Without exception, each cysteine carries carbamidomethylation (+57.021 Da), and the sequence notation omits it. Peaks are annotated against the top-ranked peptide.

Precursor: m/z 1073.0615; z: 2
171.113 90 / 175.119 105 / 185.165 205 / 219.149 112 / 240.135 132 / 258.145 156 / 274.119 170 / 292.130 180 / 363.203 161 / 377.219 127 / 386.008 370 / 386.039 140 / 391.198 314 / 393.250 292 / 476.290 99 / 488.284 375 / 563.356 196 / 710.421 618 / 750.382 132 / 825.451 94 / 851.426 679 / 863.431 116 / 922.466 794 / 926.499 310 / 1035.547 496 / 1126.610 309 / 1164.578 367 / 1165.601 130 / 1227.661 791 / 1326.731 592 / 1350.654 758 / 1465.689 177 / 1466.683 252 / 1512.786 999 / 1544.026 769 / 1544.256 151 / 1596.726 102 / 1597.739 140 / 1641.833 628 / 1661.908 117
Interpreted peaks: {"393.250": "y3", "563.356": "y5", "710.421": "y6", "825.451": "y7", "926.499": "y8", "1126.610": "y10", "1227.661": "y11", "1326.731": "y12", "1512.786": "y14", "1641.833": "y15", "171.113": "b2", "258.145": "b3", "240.135": "b3-H2O", "274.119": "GSF-H2O internal", "292.130": "GSF internal", "391.198": "GSFV internal"}
Rank 1: IGSFVEGEVTSITDFGIFVK
Match confidence: 0.99
Modified residues: none
Chemical formula: C100H153N21O31
Monoisotopic mass: 2144.1041 Da
Precursor mass error: +2.0 ppm
Cleavages seen: 12 of 19
From protein: Cytidylate kinase (rpsA, A0A0B7GP67)
Order not fixed by the main ion series: I1-G2, F4-V5, G7-E8, S11-I12, G16-I17, F18-K20

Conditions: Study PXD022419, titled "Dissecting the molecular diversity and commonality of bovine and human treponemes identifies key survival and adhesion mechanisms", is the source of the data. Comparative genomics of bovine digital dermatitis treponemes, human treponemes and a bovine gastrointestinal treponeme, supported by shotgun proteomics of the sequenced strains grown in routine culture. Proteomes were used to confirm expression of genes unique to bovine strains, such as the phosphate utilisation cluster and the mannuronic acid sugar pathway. Recorded for this sample: organism: Treponema phagedenis; material: cell pellet. The enzyme used for digestion was trypsin. What were the spectra measured on? Q Exactive.